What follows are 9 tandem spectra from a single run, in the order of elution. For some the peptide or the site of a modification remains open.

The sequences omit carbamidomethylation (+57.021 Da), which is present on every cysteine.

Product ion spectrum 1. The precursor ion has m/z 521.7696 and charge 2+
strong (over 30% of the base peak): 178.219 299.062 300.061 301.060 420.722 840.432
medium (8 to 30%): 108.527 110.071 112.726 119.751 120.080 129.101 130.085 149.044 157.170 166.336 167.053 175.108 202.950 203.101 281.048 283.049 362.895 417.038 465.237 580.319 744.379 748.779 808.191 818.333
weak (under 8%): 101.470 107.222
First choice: TTPYYK(+114.04)R
Match probability: 0.80
Assignments: 175.108 [a2]; 203.101 [b2]; 420.722 [y5 2+]; 580.319 [y3]; 840.432 [y5]

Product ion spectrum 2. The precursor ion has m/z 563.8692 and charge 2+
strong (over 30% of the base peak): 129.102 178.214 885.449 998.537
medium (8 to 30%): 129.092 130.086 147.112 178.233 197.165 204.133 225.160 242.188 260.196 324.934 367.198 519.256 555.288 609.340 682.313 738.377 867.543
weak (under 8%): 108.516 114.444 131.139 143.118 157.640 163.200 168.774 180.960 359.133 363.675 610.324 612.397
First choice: KLQK(+114.04)AALLK
Match probability: 0.90
Monoisotopic mass: 1125.7234 Da
Cleavages seen: 3 of 8
Assignments: 129.102 [y1-H2O]; 130.086 [y1-NH3]; 147.112 [y1]; 225.160 [b2-NH3]; 242.188 [b2]; 260.196 [y2]; 867.543 [b7]

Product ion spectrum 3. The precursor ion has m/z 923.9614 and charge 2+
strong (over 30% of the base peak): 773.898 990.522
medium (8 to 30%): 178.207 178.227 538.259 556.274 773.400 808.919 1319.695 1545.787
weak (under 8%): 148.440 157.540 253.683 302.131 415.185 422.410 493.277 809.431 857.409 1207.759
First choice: TEAPESK(+114.04)PGSSSSLSLR
Match probability: 0.90
Monoisotopic mass: 1845.9068 Da
Cleavages seen: 4 of 16
Assignments: 302.131 [b3]; 556.274 [internal-PESK(+114.04)]; 773.400 [y14 2+]; 773.898 [y14 2+ isotope]; 808.919 [y15 2+]; 857.409 [b7]; 990.522 [y10]; 1319.695 [y12]; 1545.787 [y14]

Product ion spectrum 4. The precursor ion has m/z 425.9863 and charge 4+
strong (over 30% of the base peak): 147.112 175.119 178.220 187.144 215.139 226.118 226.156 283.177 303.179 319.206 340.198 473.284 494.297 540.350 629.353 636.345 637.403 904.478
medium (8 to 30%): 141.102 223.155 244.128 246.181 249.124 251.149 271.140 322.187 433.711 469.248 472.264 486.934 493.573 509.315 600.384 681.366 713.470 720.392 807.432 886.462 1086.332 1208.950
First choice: K(+114.04)PTLDKPSPETFVK
Match probability: 0.95
Monoisotopic mass: 1699.9145 Da
Cleavages seen: 8 of 13
Assignments: 147.112 [y1]; 246.181 [y2]; 322.187 [b2-H2O]; 340.198 [b2]; 486.934 [y13 3+]; 494.297 [y4]; 681.366 [y12 2+]; 720.392 [y6]; 807.432 [y7]; 886.462 [y8-H2O]; 904.478 [y8]

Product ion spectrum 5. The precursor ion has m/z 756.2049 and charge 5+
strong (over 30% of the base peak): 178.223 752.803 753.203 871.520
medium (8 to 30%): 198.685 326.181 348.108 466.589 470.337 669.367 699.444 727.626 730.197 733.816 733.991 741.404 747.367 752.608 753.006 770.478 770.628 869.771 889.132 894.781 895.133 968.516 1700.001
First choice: KSDLDTSKPLSEKPITHKVEEEDGK(+114.04)TATQPLLK
Match probability: 0.35
Other candidates: KSDLDTSKPLSEKPITHK(+114.04)VEEEDGKTATQPLLK (0.10); KSDLDTSKPLSEK(+114.04)PITHKVEEEDGKTATQPLLK (0.05); KSDLDTSK(+114.04)PLSEKPITHKVEEEDGKTATQPLLK (0.05)
The fragments leave the site open.
Assignments (top candidate): 470.337 [y4]; 669.367 [b18 3+]; 699.444 [y6]; 752.608 [prec-H2O 5+]; 752.803 [prec-NH3 5+]; 753.006 [prec-NH3 5+ isotope]; 753.203 [prec-NH3 5+ 2nd isotope]; 770.478 [y7]; 869.771 [b23 3+]; 871.520 [y8]

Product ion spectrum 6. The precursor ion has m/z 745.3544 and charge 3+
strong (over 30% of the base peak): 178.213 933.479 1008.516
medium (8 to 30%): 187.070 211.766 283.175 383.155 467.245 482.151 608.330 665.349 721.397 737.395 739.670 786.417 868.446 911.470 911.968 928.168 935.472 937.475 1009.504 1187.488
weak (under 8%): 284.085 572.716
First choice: (-17.03)-QDGESYK(+114.04)NPGKPDGVNYIR
Match probability: 0.80
Other candidates: (-17.03)-QDGESYKNPGK(+114.04)PDGVNYIR (0.10)
The fragments leave the site open.
Assignments (top candidate): 187.070 [internal-GE]; 283.175 [internal-PGK]; 284.085 [b3]; 467.245 [y8 2+]; 482.151 [b5-H2O]; 608.330 [y11 2+]; 665.349 [y12 2+]; 721.397 [y6]; 739.670 [prec-NH3 3+]; 786.417 [y13 2+]; 911.470 [y15 2+]; 911.968 [y15 2+ isotope]; 933.479 [y8]

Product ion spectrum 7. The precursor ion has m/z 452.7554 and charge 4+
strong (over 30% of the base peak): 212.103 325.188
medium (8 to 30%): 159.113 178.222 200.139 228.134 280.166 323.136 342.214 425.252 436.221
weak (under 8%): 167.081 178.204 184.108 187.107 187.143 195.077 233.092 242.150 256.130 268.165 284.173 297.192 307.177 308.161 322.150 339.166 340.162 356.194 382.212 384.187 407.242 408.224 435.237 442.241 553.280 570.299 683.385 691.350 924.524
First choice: VSVENIK(+114.04)QLLQSAHK
Match probability: 0.90
Monoisotopic mass: 1806.9952 Da
Cleavages seen: 6 of 14
Assignments: 159.113 [a2]; 187.107 [b2]; 268.165 [b3-H2O]; 284.173 [y2]; 442.241 [y4]; 553.280 [y5-NH3]; 570.299 [y5]; 683.385 [y6]; 924.524 [y8]

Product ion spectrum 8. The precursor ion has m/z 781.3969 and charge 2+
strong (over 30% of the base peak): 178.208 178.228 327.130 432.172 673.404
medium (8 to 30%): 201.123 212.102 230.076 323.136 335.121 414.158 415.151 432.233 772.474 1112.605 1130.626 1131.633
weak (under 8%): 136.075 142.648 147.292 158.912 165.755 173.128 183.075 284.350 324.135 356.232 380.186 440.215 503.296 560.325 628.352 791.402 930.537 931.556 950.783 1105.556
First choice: EAGTVK(+114.04)LFGLPNDS
Match probability: 0.60
Assignments: 183.075 [b2-H2O]; 327.130 [internal-PND]; 335.121 [y3]; 414.158 [y4-H2O]; 415.151 [y4-NH3]; 432.172 [y4]; 440.215 [b5-H2O]; 503.296 [internal-K(+114.04)LF]; 1112.605 [b10-H2O]; 1130.626 [b10]; 1131.633 [b10 isotope]

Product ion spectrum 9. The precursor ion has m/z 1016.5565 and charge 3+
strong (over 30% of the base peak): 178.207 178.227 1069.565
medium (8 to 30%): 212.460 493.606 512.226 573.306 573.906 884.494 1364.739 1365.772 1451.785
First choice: NADK(+114.04)VLELMNKLLSPVVPQISAPQSNK
Match probability: 0.45
Other candidates: NADKVLELMNK(+114.04)LLSPVVPQISAPQSNK (0.15)
The fragments leave the site open.
Assignments (top candidate): 573.306 [y5]; 1069.565 [y10]; 1364.739 [y13]; 1365.772 [y24-NH3 2+]; 1451.785 [y14]

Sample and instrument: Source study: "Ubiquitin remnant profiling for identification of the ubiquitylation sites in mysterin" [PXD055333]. Derived from Homo sapiens. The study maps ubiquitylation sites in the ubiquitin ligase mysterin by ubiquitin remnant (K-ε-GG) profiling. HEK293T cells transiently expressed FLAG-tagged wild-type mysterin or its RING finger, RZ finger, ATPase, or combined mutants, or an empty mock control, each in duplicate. Sample conditions: strain: HEK293T; material: cells; genotype: mysterin RING finger and RZ finger mutant (H4014N/H4509A) overexpression; extract: K-ε-GG ubiquitin remnant peptide enrichment. The sample was digested using trypsin. Instrument: Orbitrap Fusion Lumos (fragmentation by HCD).